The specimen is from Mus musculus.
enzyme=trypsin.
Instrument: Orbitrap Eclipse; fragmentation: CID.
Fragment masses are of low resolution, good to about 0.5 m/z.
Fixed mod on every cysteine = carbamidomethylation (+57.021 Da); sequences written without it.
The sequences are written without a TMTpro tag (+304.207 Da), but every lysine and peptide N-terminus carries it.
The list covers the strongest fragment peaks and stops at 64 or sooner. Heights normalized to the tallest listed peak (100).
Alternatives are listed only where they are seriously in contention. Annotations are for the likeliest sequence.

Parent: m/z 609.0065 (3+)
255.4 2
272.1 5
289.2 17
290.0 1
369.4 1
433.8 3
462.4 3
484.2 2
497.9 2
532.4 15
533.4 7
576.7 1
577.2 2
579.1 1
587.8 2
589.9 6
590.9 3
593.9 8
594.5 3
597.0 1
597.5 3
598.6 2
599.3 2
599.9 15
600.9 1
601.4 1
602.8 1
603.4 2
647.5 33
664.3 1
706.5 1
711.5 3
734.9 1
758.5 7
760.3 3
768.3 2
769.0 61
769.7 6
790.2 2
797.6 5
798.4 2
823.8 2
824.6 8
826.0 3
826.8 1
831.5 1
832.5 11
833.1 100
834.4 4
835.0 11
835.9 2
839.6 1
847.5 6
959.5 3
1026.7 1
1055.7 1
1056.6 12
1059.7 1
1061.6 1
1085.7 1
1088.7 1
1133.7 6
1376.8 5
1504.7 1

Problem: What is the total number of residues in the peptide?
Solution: The peptide is 11 residues long.

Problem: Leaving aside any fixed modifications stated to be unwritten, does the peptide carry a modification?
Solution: No reportable modification.

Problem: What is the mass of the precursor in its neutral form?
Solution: Neutral mass: 1823.998 Da; formula: (m/z − 1.00728) × 3.

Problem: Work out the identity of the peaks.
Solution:
- y2 +NR, 289.2
- y4 +QD, 532.4
- y9, 959.5
- b2++ +KE, 433.8
- b3++ +G, 462.4
- b4++ +A, 497.9
- b6++ +AL, 589.9
- b8++ +DQ, 711.5
- b9++ +D, 769.0
- b10++ +N, 826.0
- b7++ or y5, 647.5

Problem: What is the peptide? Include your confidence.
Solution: KEGAALDQDNR
Probability correct: 99%
Next best: -